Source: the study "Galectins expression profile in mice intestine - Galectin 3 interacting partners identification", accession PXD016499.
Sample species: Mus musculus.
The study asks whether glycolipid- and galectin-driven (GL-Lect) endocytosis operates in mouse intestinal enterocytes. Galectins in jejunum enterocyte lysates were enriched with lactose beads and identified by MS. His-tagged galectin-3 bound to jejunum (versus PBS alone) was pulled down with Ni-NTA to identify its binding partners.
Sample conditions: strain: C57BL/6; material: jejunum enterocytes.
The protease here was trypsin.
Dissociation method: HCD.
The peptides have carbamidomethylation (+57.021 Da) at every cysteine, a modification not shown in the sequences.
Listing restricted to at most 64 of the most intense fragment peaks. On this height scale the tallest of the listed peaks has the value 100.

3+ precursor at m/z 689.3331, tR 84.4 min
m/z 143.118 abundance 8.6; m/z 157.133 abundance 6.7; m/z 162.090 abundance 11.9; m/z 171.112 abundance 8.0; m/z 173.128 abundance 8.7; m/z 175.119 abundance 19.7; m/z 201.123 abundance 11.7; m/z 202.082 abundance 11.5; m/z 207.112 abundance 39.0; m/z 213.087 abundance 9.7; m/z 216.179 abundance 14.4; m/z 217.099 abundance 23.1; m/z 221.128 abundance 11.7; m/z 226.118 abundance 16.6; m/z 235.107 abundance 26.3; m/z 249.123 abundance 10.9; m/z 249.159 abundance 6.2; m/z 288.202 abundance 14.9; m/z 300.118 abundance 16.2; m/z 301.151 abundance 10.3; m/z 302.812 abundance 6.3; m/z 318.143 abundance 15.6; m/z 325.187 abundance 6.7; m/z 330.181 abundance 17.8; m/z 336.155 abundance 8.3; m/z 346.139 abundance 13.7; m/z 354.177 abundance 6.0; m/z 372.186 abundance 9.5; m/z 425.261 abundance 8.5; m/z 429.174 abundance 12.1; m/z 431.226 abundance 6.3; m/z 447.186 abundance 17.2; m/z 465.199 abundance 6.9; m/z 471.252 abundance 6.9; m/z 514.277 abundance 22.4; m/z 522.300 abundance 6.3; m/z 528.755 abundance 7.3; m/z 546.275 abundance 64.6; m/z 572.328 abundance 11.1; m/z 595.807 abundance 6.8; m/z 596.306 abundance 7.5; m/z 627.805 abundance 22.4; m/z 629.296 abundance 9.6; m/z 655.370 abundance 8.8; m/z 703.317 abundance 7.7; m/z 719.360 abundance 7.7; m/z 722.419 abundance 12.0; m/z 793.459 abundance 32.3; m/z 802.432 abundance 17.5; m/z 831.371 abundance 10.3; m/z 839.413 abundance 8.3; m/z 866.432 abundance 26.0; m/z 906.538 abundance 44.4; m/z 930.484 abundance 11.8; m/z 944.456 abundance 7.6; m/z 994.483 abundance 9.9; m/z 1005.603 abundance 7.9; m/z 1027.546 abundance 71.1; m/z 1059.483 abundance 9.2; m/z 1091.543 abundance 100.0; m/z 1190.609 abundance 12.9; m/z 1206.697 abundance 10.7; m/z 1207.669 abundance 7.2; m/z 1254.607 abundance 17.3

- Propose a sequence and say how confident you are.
  FSETFSLYPQFM(ox)FHLR
Reliability: very high, 99%

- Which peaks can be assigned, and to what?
  175.119 is y1; 288.202 is y2; 425.261 is y3; 572.328 is y4; 719.360 is y5; 866.432 is y6; 994.483 is y7; 1091.543 is y8; 546.275 is y8(2+); 1254.607 is y9; 627.805 is y9(2+); 235.107 is b2; 465.199 is b4; 655.370 is y5-CH4SO; 802.432 is y6-CH4SO; 1027.546 is y8-CH4SO; 514.277 is y8-CH4SO(2+); 1190.609 is y9-CH4SO; 595.807 is y9-CH4SO(2+); 217.099 is b2-H2O; 346.139 is b3-H2O; 447.186 is b4-H2O; 207.112 is a2; 336.155 is a3; 173.128 is int. SL-CO; 201.123 is int. SL; 221.128 is int. TF-CO; 226.118 is int. PQ; 249.123 is int. TF; 596.306 is y9-CH4SO(2+) iso1
Apparently also in the isolation window: AVSNVIASLIYAR (2+), giving 171.112 is b2; 372.186 is b4; 471.252 is b5; 522.300 is y4; 722.419 is y6; 793.459 is y7; 906.538 is y8; 1005.603 is y9